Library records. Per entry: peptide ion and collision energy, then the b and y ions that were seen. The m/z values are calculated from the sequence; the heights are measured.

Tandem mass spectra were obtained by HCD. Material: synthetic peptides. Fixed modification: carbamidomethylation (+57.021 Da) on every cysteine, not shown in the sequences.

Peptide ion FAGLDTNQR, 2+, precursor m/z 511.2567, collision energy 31
175.119 ... 20 y(1)
219.113 ... 44 b(2)
259.638 ... 1 y(4)^2
276.134 ... 33 b(3)
303.178 ... 1 y(2)
373.693 ... 1 y(6)^2
417.220 ... 5 y(3)
437.723 ... 1 y(8)^2
504.245 ... 1 b(5)
518.268 ... 32 y(4)
633.295 ... 52 y(5)
719.336 ... 2 b(7)
746.379 ... 14 y(6)
803.401 ... 100 y(7)
847.394 ... 1 b(8)
874.438 ... 26 y(8)

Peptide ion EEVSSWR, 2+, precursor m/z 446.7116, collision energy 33
175.119 ... 18 y(1)
259.092 ... 11 b(2)
268.135 ... 1 y(4)^2
317.669 ... 1 y(5)^2
361.198 ... 13 y(2)
448.230 ... 28 y(3)
535.262 ... 100 y(4)
634.331 ... 44 y(5)
763.373 ... 4 y(6)

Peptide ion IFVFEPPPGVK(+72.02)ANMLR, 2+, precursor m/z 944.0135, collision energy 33
175.119 ... 8 y(1)
261.160 ... 32 b(2)
288.203 ... 4 y(2)
360.228 ... 12 b(3)
419.243 ... 1 y(3)
507.297 ... 1 b(4)
529.295 ... 16 y(9)^2
533.286 ... 1 y(4)
577.821 ... 37 y(10)^2
604.324 ... 3 y(5)
626.348 ... 27 y(11)^2
636.339 ... 1 b(5)
642.355 ... 1 b(11)^2
804.440 ... 4 y(6)
830.445 ... 1 b(7)
903.508 ... 1 y(7)
960.530 ... 4 y(8)
1057.582 ... 22 y(9)
1154.635 ... 22 y(10)
1251.688 ... 100 y(11)
1380.730 ... 7 y(12)
1468.783 ... 2 b(13)
1527.799 ... 8 y(13)
1626.867 ... 1 y(14)

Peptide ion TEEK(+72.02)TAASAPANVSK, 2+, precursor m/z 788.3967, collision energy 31
147.113 ... 12 y(1)
231.098 ... 51 b(2)
234.145 ... 31 y(2)
333.213 ... 10 y(3)
360.140 ... 24 b(3)
402.193 ... 2 b(7)^2
447.256 ... 13 y(4)
458.248 ... 4 y(10)^2
481.227 ... 4 b(9)^2
518.293 ... 2 y(5)
560.256 ... 26 b(4)
565.272 ... 1 b(11)^2
608.830 ... 5 y(12)^2
615.346 ... 100 y(6)
622.294 ... 1 b(12)^2
661.304 ... 9 b(5)
686.383 ... 33 y(7)
715.344 ... 8 b(14)^2
732.341 ... 8 b(6)
773.415 ... 61 y(8)
803.378 ... 6 b(7)
844.452 ... 73 y(9)
890.410 ... 1 b(8)
915.489 ... 62 y(10)
961.447 ... 1 b(9)
1016.537 ... 58 y(11)
1058.500 ... 1 b(10)
1216.653 ... 13 y(12)
1342.649 ... 1 b(13)
1345.696 ... 8 y(13)

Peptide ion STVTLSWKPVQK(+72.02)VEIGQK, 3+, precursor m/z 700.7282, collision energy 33
147.113 ... 8 y(1)
189.087 ... 22 b(2)
275.171 ... 3 y(2)
288.155 ... 6 b(3)
332.193 ... 19 y(3)
389.203 ... 9 b(4)
445.277 ... 12 y(4)
502.287 ... 2 b(5)
574.320 ... 15 y(5)
599.346 ... 10 y(10)^2
663.393 ... 19 y(11)^2
673.388 ... 13 y(6)
756.433 ... 5 y(12)^2
799.949 ... 21 y(13)^2
856.491 ... 14 y(14)^2
873.504 ... 10 y(7)
907.015 ... 20 y(15)^2
956.549 ... 4 y(16)^2
1001.563 ... 9 y(8)
1100.631 ... 4 y(9)
1197.684 ... 100 y(10)
1325.779 ... 7 y(11)

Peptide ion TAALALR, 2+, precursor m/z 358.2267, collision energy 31
173.092 ... 51 b(2)
175.119 ... 17 y(1)
236.666 ... 2 y(4)^2
244.129 ... 13 b(3)
288.203 ... 4 y(2)
307.703 ... 1 y(6)^2
357.213 ... 1 b(4)
359.240 ... 50 y(3)
428.250 ... 1 b(5)
472.324 ... 29 y(4)
543.361 ... 100 y(5)
614.398 ... 16 y(6)

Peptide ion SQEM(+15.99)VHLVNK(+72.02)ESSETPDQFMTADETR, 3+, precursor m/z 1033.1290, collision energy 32
175.119 ... 22 y(1)
216.098 ... 22 b(2)
276.167 ... 24 y(2)
345.140 ... 8 b(3)
405.209 ... 21 y(3)
492.176 ... 5 b(4)
520.236 ... 24 y(4)
591.273 ... 22 y(5)
607.261 ... 8 y(10)^2
627.811 ... 15 b(10)^2
655.788 ... 45 y(11)^2
692.321 ... 78 y(6)
692.332 ... 78 b(11)^2
706.312 ... 100 y(12)^2
728.303 ... 7 b(6)
779.364 ... 5 b(13)^2
823.361 ... 44 y(7)
841.387 ... 5 b(7)
843.886 ... 4 b(14)^2
894.409 ... 18 b(15)^2
940.456 ... 48 b(8)
970.430 ... 46 y(8)
1054.499 ... 13 b(9)
1064.479 ... 3 b(18)^2
1079.466 ... 2 y(18)^2
1098.488 ... 7 y(9)
1213.515 ... 9 y(10)
1254.615 ... 6 b(10)
1310.568 ... 71 y(11)
1383.657 ... 30 b(11)
1411.610 ... 13 b(24)^2
1411.616 ... 13 y(12)
1441.645 ... 5 y(24)^2
1540.658 ... 4 y(13)
1557.721 ... 1 b(13)
1686.764 ... 3 b(14)
1714.722 ... 3 y(15)